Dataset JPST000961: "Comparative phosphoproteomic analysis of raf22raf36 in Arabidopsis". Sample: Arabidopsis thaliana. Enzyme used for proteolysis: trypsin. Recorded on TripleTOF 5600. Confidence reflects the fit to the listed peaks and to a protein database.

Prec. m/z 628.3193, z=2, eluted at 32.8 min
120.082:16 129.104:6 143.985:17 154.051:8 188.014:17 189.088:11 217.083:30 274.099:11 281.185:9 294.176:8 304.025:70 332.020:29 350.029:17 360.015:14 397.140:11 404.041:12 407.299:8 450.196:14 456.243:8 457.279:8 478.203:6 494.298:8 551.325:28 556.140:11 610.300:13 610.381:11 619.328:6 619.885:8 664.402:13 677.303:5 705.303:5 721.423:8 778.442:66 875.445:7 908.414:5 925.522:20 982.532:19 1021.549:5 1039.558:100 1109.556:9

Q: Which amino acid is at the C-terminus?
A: K = lysine.

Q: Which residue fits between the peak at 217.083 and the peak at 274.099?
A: gap=57.016; residue=glycine (G); residue mass=57.021

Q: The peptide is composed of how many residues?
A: Residues: 13.

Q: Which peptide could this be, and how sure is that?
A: SEGGFGGLGSLFK
Confidence in the match: very high, 99%

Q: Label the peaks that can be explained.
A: 120.08 (imm. F); 129.10 (y(1)-H2O); 189.09 (a(2)); 217.08 (b(2)); 274.10 (b(3)); 294.18 (y(2)); 494.30 (y(4)); 551.33 (y(5)); 664.40 (y(6)); 721.42 (y(7)); 778.44 (y(8)); 925.52 (y(9)); 982.53 (y(10)); 1021.55 (y(11)-H2O); 1039.56 (y(11))

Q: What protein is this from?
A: Thylakoid soluble phosphoprotein (F13I12.120, Q9SD66), residues 87 to 99 (other genes whose proteins hold it: 2).

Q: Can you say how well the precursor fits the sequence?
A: The error is -0.3 ppm relative to the theoretical m/z of 628.3195.